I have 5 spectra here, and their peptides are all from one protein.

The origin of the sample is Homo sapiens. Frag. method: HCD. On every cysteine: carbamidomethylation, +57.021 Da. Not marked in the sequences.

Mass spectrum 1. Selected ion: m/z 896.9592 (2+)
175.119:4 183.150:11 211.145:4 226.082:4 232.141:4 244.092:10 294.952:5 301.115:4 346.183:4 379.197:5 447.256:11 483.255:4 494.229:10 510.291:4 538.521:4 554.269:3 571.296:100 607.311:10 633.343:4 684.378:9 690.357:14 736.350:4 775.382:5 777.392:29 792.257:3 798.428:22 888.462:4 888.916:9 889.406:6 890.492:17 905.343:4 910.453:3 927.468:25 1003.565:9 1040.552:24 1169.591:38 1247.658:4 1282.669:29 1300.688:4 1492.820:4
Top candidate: NEGPILELENLPQNGR (very high)
Peak labels: 175.119 is y1, 183.150 is int PI-CO, 211.145 is int PI, 226.082 is b2-H2O, 232.141 is y2, 244.092 is b2, 301.115 is b3, 346.183 is y3, 494.229 is b5-NH3, 554.269 is y5-NH3, 571.296 is y5, 607.311 is b6-NH3, 684.378 is y6, 736.350 is b7-NH3, 798.428 is y7, 888.462 is parent-NH3(2+), 910.453 is y8-NH3, 927.468 is y8, 1040.552 is y9, 1169.591 is y10, 1282.669 is y11, 1492.820 is y13

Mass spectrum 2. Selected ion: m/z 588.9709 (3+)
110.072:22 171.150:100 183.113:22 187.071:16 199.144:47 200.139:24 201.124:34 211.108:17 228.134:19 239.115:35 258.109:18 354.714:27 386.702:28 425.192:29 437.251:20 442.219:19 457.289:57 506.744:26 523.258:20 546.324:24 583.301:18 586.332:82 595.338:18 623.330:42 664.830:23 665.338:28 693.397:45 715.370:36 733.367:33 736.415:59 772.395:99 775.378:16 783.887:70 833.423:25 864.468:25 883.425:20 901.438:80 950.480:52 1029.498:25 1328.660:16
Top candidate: VVTHWIQEGEEGRPK (very high)
Peak labels: 110.072 is imm. H, 171.150 is a2, 183.113 is int VT-H2O, 187.071 is int EG, 199.144 is b2, 201.124 is int VT, 239.115 is int TH, 258.109 is int QE, 386.702 is y7(2+), 425.192 is int THW, 437.251 is b4, 442.219 is y8-H2O(2+), 457.289 is y4, 506.744 is y9-NH3(2+), 583.301 is parent-NH3(3+), 586.332 is y5, 595.338 is a5, 623.330 is b5, 664.830 is y11(2+), 715.370 is y6, 733.367 is y12(2+), 736.415 is b6, 772.395 is y7, 775.378 is y13-NH3(2+), 783.887 is y13(2+), 833.423 is y14(2+), 864.468 is b7, 883.425 is y8-H2O, 901.438 is y8, 1029.498 is y9, 1328.660 is y11

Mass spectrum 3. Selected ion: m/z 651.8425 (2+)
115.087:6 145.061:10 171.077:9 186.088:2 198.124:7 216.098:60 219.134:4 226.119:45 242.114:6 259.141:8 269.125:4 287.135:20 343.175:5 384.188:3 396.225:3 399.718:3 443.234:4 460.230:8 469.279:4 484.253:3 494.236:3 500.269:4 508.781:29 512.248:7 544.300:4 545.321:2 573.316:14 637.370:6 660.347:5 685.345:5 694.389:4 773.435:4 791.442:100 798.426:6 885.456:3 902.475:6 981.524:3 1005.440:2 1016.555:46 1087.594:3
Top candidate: SGAAPQPGPAHLSL (very high)
Peak labels: 145.061 is b2, 198.124 is int PQ-CO, 216.098 is b3, 219.134 is y2, 226.119 is int PQ, 259.141 is a4, 269.125 is b4-H2O, 287.135 is b4, 384.188 is b5, 396.225 is y8(2+), 460.230 is int PGPAH, 469.279 is y4, 484.253 is a6, 494.236 is b6-H2O, 500.269 is y10-NH3(2+), 508.781 is y10(2+), 512.248 is b6, 544.300 is y11(2+), 573.316 is int PGPAHL, 637.370 is y6, 694.389 is y7, 773.435 is y8-H2O, 791.442 is y8, 902.475 is y9-NH3, 1016.555 is y10, 1087.594 is y11

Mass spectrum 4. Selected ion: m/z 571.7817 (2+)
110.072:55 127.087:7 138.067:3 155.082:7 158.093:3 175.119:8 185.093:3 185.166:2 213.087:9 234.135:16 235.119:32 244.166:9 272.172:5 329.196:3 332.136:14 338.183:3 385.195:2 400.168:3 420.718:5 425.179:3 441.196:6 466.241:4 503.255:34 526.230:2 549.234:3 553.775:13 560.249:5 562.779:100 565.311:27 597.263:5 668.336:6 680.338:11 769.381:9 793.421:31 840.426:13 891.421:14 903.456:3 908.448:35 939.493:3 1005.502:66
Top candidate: HPDLDVQYR (very high)
Peak labels: 110.072 is imm. H, 158.093 is y1-NH3, 175.119 is y1, 185.093 is int PD-CO, 213.087 is int PD, 235.119 is b2, 332.136 is b3-H2O, 338.183 is y2, 441.196 is int PDLD, 466.241 is y3, 503.255 is y8(2+), 560.249 is b5-H2O, 562.779 is parent-H2O(2+), 565.311 is y4, 680.338 is y5, 793.421 is y6, 891.421 is y7-NH3, 908.448 is y7, 1005.502 is y8

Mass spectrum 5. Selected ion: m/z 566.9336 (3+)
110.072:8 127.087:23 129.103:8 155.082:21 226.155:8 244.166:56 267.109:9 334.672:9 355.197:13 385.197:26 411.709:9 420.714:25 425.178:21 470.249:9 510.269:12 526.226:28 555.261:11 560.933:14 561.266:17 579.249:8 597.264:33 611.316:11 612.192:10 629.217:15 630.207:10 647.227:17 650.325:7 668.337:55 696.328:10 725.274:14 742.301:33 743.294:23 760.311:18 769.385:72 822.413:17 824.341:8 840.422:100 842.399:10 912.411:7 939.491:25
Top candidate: PM[+15.9949]NQCLVATGTHEPK (very high)
Peak labels: 110.072 is imm. H, 129.103 is y1-H2O, 226.155 is y2-H2O, 244.166 is y2, 267.109 is int HE, 334.672 is y6(2+), 355.197 is y3-H2O, 385.197 is y7(2+), 411.709 is y8-H2O(2+), 420.714 is y8(2+), 425.178 is int GTHE, 470.249 is y9(2+), 510.269 is y4, 560.933 is parent-H2O(3+), 561.266 is parent-NH3(3+), 611.316 is y5, 629.217 is b5-H2O, 630.207 is b5-NH3, 647.227 is b5, 650.325 is y6-H2O, 668.337 is y6, 742.301 is b6-H2O, 760.311 is b6, 769.385 is y7, 822.413 is y8-H2O, 840.422 is y8, 912.411 is b8-H2O, 939.491 is y9

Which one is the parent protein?
Urokinase plasminogen activator surface receptor (PLAUR, Q03405).

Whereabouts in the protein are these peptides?
VVTHWIQEGEEGRPK (147-161), NEGPILELENLPQNGR (199-214), PMNQCLVATGTHEPK (240-254), HPDLDVQYR (295-303), SGAAPQPGPAHLSL (304-317).

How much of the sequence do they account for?
69 of 335 residues; coverage 21%.